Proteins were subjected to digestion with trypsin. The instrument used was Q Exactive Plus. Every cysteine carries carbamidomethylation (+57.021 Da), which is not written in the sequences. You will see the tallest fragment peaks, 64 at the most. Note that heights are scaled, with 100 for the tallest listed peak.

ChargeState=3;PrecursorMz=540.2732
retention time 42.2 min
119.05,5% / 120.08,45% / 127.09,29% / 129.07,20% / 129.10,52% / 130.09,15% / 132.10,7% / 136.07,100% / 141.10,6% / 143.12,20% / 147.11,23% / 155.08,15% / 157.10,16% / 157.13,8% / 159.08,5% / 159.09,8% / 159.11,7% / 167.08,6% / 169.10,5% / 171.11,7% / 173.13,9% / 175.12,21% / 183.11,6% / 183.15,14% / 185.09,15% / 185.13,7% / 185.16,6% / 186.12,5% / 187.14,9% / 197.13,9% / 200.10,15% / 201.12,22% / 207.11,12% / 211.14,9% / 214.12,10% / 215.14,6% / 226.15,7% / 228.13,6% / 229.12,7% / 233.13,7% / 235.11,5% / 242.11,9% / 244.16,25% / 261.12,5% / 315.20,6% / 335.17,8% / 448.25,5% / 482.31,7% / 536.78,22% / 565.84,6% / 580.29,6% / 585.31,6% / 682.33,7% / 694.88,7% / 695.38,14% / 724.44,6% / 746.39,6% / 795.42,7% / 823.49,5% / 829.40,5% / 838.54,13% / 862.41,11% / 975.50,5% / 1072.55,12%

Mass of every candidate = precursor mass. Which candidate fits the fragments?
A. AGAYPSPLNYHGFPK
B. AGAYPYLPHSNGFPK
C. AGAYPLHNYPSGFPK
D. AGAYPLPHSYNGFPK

A: AGAYPSPLNYHGFPK. Match counts for b and y ions: 11 for A, 6 for B, 7 for C and 6 for D.

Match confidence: 0.99
Identified fragments:
- 136.07: imm Y
- 129.10: y1-18
- 120.08: imm F
- 244.16: y2
- 147.11: y1
- 536.78: y9^2
- 129.07: b2
- 200.10: b3
- 130.09: y1-17
- 1072.55: y9
- 862.41: y7
- 226.15: y2-18
- 580.29: y10^2
- 585.31: y5
- 975.50: y8
- 448.25: y4